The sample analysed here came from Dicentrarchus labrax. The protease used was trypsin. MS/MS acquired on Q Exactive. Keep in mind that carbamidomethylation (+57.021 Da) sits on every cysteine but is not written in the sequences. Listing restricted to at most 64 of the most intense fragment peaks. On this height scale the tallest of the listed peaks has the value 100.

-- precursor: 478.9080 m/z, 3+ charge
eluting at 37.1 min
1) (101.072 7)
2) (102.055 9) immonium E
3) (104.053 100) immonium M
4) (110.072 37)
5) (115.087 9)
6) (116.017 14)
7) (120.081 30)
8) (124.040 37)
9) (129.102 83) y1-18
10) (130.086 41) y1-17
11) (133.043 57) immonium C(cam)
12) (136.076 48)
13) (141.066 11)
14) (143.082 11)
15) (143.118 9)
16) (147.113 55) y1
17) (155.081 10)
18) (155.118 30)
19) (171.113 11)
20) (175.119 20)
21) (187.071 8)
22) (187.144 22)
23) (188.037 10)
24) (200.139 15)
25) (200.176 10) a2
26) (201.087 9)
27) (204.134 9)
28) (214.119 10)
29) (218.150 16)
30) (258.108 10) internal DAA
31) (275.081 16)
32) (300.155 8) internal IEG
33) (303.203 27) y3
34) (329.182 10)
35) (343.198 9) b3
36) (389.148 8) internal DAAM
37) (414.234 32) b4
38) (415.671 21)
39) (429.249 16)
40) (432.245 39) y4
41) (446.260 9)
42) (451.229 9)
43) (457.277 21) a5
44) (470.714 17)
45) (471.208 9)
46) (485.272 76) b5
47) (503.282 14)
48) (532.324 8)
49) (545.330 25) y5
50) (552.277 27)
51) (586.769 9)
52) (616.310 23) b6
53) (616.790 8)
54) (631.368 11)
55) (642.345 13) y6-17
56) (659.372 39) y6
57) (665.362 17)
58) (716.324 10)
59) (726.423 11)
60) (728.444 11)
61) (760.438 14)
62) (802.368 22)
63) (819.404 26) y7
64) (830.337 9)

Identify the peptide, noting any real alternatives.
KVDAAMCNIEGVK - 0.99

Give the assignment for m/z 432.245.
The ion observed at m/z 432.245 is y4. It represents the last 4 residues (EGVK), charge 1+.